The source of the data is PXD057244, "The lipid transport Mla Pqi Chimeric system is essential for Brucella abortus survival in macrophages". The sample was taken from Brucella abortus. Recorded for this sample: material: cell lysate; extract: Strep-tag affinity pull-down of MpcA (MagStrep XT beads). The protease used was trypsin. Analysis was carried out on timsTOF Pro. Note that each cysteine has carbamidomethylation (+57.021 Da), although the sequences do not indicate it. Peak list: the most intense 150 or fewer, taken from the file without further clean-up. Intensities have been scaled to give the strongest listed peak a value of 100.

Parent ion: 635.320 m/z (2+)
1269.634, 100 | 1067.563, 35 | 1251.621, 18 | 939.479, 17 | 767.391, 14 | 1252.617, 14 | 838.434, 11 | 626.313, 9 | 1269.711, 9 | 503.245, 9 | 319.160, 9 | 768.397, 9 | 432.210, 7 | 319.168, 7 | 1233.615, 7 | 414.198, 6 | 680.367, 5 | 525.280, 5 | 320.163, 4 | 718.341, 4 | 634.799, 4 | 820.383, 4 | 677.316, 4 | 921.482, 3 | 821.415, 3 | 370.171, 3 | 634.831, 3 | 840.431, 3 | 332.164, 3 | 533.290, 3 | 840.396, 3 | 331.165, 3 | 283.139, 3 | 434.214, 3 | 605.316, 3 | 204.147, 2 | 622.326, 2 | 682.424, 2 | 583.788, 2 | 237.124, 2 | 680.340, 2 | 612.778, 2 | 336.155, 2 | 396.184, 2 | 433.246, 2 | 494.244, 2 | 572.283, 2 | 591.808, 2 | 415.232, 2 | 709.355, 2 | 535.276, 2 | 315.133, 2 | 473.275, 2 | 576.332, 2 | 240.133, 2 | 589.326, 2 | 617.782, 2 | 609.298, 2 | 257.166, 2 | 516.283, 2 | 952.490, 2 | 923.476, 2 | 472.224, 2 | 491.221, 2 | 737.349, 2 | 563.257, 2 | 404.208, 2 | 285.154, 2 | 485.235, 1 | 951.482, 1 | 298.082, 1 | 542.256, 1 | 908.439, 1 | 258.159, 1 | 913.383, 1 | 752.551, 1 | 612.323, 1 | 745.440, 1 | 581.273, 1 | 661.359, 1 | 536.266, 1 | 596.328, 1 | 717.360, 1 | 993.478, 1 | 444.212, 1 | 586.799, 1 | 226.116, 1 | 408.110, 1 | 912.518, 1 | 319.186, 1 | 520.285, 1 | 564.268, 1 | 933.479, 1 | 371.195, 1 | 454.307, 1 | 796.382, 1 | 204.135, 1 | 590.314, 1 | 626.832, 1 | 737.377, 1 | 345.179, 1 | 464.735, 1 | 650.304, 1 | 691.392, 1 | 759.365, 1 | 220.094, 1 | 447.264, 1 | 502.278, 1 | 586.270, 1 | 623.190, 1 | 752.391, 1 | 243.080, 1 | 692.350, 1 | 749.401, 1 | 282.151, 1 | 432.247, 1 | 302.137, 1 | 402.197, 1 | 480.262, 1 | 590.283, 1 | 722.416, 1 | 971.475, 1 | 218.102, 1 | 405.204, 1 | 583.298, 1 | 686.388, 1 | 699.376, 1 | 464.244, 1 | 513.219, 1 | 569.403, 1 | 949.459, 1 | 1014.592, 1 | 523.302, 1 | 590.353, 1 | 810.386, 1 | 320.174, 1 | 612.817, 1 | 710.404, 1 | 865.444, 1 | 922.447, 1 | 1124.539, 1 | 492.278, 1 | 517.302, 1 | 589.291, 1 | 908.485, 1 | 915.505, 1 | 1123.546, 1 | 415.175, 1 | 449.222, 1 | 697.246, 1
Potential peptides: {"SDKTASFTLDGK": "99%"}
Modified residues: none
Molecular formula: C54H88N14O21
Theoretical neutral mass: 1268.6248 Da
Explained intensity: 55%
Bonds covered: 11 of 11
Source protein: Citrate synthase (gltA, Q57CZ1)
Measured neutral mass: 1268.625 Da
Labelled peaks: y_2+ (204.135), y_3-NH3+ (302.137), y_3+ (319.160), b_3+ (331.165), int. SFT (336.155), int. DKT (345.179), b_4-H2O+ (414.198), b_4+ (432.210), y_4+ (432.247), b_5-H2O+ (485.235), b_5+ (503.245), y_10-H2O++ (525.280), y_5+ (533.290), y_11-NH3++ (583.298), b_6+ (590.283), y_11++ (591.808), p-H2O++ (626.313), y_6+ (680.367), a_7+ (709.355), b_7+ (737.349), y_7+ (767.391), y_7+ isotope (768.397), b_8-H2O+ (820.383), y_8-NH3+ (821.415), y_8+ (838.434), y_9-H2O+ (921.482), y_9-NH3+ (922.447), b_9-H2O+ (933.479), y_9+ (939.479), b_9+ (951.482), b_9+ isotope (952.490), y_10+ (1067.563), b_11+ (1123.546), p+ (1269.634)